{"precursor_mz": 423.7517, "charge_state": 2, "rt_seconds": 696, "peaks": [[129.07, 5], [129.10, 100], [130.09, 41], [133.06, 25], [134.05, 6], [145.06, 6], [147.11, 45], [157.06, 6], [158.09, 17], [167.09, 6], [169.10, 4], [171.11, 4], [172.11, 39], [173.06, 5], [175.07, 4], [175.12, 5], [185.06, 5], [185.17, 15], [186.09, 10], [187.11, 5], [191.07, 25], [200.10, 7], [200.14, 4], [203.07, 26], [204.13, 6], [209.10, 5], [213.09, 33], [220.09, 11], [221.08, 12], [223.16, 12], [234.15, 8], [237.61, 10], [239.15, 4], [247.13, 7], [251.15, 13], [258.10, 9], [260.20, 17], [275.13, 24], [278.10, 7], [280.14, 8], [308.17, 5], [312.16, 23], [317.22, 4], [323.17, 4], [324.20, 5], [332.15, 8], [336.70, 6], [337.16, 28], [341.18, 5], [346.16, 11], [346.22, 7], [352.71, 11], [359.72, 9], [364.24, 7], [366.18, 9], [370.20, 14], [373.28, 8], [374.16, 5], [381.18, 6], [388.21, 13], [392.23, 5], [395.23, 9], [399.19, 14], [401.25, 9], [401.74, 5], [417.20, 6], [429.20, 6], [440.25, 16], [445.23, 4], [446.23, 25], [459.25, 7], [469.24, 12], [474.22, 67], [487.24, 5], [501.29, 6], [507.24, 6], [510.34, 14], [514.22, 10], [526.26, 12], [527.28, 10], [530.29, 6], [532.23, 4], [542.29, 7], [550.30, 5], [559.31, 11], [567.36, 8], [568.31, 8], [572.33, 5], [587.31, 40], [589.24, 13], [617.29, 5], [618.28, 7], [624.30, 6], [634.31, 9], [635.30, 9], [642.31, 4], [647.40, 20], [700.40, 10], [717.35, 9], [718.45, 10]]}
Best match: (+57.02)-AAHHIIK (confidence 0.90)
Mods: carbamidomethylation on the N-terminus
Calculated mass: 845.4872 Da
Error: +2.0 ppm
Bond coverage: 6 of 6
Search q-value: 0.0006
From protein: Lactase-like protein (LCTL, Q6UWM7)
Residues the ladder does not order: none
What each peak is: 129.07 (b1), 129.10 (y1-H2O), 130.09 (y1-NH3), 147.11 (y1), 172.11 (a2), 200.10 (b2), 237.61 (b4²⁺), 260.20 (y2), 324.20 (y5²⁺), 337.16 (b3), 346.16 (internal AHH), 359.72 (y6²⁺), 364.24 (internal HII), 373.28 (y3), 446.23 (a4), 459.25 (internal AHHI), 474.22 (b4), 510.34 (y4), 559.31 (a5), 587.31 (b5), 647.40 (y5)

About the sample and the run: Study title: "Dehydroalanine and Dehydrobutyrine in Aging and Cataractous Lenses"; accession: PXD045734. The sample was sourced from Homo sapiens. Lens regions homogenized and split into water-soluble, urea-soluble and urea-insoluble fractions; reduced, alkylated, trypsin-digested, STAGE-tip cleaned; nanoLC C18 90-min gradient, Q Exactive Plus, data-dependent HCD MS/MS. Conditions of this sample: material: lens fiber cells; extract: urea-insoluble fraction. Proteins were subjected to digestion with trypsin. Ions fragmented via HCD.